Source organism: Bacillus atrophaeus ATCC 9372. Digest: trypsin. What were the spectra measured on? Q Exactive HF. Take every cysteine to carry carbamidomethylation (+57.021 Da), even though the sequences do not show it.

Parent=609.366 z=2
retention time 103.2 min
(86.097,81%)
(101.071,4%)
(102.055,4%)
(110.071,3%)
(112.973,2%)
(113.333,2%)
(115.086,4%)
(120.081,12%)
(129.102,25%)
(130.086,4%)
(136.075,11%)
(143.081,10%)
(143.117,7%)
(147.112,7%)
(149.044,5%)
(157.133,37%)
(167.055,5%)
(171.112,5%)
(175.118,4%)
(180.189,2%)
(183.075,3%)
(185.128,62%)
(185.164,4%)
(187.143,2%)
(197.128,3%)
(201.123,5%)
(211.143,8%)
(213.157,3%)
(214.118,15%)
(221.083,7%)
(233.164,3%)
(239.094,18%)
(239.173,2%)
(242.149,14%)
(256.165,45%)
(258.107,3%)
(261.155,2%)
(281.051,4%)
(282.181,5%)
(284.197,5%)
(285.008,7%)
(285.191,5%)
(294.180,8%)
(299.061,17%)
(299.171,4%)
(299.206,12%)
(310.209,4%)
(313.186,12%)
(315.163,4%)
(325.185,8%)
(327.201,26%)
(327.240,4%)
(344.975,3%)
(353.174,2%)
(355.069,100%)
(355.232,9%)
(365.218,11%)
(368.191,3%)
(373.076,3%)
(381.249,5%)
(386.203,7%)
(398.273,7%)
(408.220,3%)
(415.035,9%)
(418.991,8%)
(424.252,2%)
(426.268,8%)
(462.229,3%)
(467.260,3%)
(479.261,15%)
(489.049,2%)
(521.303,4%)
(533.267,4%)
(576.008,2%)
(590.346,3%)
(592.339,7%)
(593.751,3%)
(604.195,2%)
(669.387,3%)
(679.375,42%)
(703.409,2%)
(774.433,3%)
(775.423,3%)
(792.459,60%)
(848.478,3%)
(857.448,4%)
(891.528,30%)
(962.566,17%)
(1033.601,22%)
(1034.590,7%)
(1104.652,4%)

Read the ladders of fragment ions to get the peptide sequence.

Precursor m/z 609.366, charge 2+, neutral mass 1216.717 Da.

Starting from water plus a proton (19.018), the y series reads from the C-terminus:
y1 147.112: +128.094 = K
y2 294.180: +147.068 = F
y3 365.218: +71.038 = A
y4 479.261: +114.043 = N
y5 592.339: +113.078 = L/I
y6 679.375: +87.036 = S
y7 792.459: +113.084 = L/I
y8 891.528: +99.069 = V
y9 962.566: +71.038 = A
y10 1033.601: +71.035 = A
Spacing between the final y ion and MH+: 184.12 = perhaps A + L/I (order unknown)

We read the b series from the N-terminus, starting from a proton (1.007):
b2 185.128: +184.121 = perhaps A + L/I (order unknown)
b3 256.165: +71.037 = A
b4 327.201: +71.036 = A
b5 426.268: +99.067 = V

Combined: [184.121]AAVLSLNAFK. These steps give only the mass of each gap. Leu and Ile weigh the same, so both are written L.

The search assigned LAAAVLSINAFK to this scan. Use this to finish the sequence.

Gap 184.121 -> LA (184.121)
Calculated mass 1216.718 Da; observed 1216.717 Da.

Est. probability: 0.99
Peaks accounted for:
m/z 147.112: y1
m/z 294.180: y2
m/z 365.218: y3
m/z 479.261: y4
m/z 592.339: y5
m/z 679.375: y6
m/z 792.459: y7
m/z 891.528: y8
m/z 962.566: y9
m/z 1033.601: y10
m/z 185.128: b2
m/z 256.165: b3
m/z 327.201: b4
m/z 426.268: b5
m/z 129.102: y1-18
m/z 130.086: y1-17
m/z 462.229: y4-17
m/z 157.133: a2
m/z 299.206: a4
m/z 398.273: a5
m/z 115.086: internal-AA-28
m/z 143.081: internal-AA
m/z 143.117: internal-AV-28
m/z 171.112: internal-AV
m/z 185.164: internal-VL-28
m/z 201.123: internal-LS
m/z 213.157: internal-VL
m/z 214.118: internal-AAA
m/z 242.149: internal-AAV
m/z 284.197: internal-AVL
m/z 299.171: internal-INA
m/z 313.186: internal-AAAV
m/z 315.163: internal-SIN
m/z 355.232: internal-AAVL
m/z 386.203: internal-SINA
m/z 86.097: immonium L/I
m/z 120.081: immonium F